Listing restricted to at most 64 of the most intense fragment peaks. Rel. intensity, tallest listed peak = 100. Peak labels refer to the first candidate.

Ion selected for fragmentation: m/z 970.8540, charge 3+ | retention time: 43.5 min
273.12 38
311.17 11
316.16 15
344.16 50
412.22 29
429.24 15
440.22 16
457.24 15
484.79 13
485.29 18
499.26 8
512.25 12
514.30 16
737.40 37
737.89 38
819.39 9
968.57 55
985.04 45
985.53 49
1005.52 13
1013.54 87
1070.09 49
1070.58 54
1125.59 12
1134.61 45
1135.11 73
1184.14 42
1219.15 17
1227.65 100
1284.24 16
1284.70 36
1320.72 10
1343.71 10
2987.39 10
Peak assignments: b3 at 273.12, b4 at 344.16, b5-NH3 at 440.22, b5 at 457.24, y8²⁺ at 484.79, y4 at 514.30, y12²⁺ at 737.40, y8 at 968.57, y17²⁺ at 985.04, y18²⁺ at 1013.54, y19²⁺ at 1070.09, y20-H2O²⁺ at 1125.59, y20²⁺ at 1134.61, y20²⁺ iso1 at 1135.11, y21²⁺ at 1184.14, y22-NH3²⁺ at 1219.15, y22²⁺ at 1227.65
Top candidate: TGNALSVELGPGILDNIYDGIQRPLER 0.90
Precursor error: +5.3 ppm
Bond coverage: 11 of 26
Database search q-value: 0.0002

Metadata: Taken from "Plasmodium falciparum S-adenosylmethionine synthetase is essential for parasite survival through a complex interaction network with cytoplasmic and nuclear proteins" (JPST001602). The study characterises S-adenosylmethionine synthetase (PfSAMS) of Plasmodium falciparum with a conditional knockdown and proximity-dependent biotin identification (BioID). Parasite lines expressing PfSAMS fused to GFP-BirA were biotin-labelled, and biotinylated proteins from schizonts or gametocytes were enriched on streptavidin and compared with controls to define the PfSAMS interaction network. Sample details: organism: Plasmodium falciparum; strain: NF54; extract: streptavidin pull-down of biotinylated proteins; method: nanoLC-MS/MS Orbitrap Exploris 480 DDA positive mode. The peptides result from digestion with trypsin. Peptide fragmentation: HCD.